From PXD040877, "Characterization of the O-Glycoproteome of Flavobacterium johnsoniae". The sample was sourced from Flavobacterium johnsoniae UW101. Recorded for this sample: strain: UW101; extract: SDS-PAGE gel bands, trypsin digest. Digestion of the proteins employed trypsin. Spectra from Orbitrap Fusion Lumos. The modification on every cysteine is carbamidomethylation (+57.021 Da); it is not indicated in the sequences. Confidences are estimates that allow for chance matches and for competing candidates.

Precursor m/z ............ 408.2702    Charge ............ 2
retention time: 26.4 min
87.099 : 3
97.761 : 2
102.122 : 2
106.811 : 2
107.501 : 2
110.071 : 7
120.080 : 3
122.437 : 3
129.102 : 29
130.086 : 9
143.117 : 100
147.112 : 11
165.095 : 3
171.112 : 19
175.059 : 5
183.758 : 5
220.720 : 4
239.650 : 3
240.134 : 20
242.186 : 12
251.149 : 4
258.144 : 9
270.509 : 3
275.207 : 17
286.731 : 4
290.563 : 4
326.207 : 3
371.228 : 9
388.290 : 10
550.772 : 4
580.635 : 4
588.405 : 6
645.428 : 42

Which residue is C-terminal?
K = lysine.

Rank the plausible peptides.
GLGSILKK
P(correct): 0.98

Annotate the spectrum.
129.10  y(1)-H2O
130.09  y(1)-NH3
143.12  a(2)
147.11  y(1)
171.11  b(2)
240.13  int. LGS-H2O
242.19  int. LK
258.14  int. LGS
275.21  y(2)
371.23  int. LGSI
388.29  y(3)
588.41  y(5)
645.43  y(6)

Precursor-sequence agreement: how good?
Calculated m/z 408.2711 implies an error of -2.2 ppm.

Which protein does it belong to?
Sodium/hydrogen exchanger (Fjoh_4708, A5FAS1), residues 707 to 714.

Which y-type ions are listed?
y1, y2, y3, y5 and y6.